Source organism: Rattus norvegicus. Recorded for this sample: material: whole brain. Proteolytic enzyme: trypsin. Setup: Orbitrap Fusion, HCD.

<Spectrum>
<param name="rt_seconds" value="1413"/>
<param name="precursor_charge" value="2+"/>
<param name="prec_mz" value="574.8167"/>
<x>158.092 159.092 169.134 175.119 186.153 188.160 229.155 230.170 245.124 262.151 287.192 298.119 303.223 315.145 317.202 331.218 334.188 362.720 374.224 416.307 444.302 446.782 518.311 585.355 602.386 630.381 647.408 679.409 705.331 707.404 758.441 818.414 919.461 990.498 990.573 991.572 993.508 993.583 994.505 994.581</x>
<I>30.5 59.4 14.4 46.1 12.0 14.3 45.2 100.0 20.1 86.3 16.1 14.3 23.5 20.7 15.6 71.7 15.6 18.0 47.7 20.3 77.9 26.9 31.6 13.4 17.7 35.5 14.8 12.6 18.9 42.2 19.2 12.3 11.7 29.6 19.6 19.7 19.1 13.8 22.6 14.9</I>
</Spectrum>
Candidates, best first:
1) [+229.1629]-TIWQESR (99%)
PTMs: a TMT 6/10/11-plex tag on the N-terminus | Monoisotopic mass: 1147.6189 Da | Share of listed intensity explained: 57% | Bonds covered: 6 of 6 | Precursor neutral mass: 1147.619 Da | Stretches of unproven order: none
Explained peaks: y1 at 175.119; y2 at 262.151; y5 at 705.331; y6 at 818.414; b1 at 331.218; b2 at 444.302; b3 at 630.381; b4 at 758.441; y1-17 at 158.092; y2-17 at 245.124; a1 at 303.223; a2 at 416.307; a3 at 602.386; int. WQ at 315.145; imm W at 159.092; whole tag at 230.170